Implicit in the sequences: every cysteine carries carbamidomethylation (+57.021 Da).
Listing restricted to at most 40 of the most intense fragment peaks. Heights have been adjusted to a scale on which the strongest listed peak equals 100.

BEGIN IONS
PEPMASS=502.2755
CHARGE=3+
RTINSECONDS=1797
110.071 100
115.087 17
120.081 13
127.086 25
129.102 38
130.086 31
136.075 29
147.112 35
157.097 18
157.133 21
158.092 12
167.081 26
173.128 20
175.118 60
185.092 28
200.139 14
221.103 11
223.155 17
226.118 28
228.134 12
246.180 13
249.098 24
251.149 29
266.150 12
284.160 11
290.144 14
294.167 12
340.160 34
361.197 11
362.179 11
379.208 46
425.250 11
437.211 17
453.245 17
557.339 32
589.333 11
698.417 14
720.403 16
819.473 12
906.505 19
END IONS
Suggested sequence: LQHLADEPQNLVK [probable, 90%]
Mods: none
Theoretical neutral mass: 1503.8045 Da
Precursor mass error: +0.1 ppm
Observed mass: 1503.805 Da
Order not shown by the fragments: L1-H3, L4-E7, P8-L11
Annotated peaks: 110.071 -> Imm-H, 129.102 -> y1-H2O, 130.086 -> y1-NH3, 147.112 -> y1, 246.180 -> y2, 340.160 -> PQN internal, 361.197 -> b3-H2O, 362.179 -> b3-NH3, 379.208 -> b3, 437.211 -> HLAD internal, 453.245 -> PQNL internal, 698.417 -> y6

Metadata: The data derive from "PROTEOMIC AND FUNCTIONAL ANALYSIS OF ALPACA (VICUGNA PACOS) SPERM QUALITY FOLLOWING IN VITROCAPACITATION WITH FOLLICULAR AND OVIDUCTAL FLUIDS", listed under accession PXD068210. Taxon: Vicugna pacos. Conditions of this sample: material: follicular fluid; time: preovulatory (7-9 mm follicles). The digest was prepared with trypsin. MS2 spectra: HCD, acquired on Q Exactive.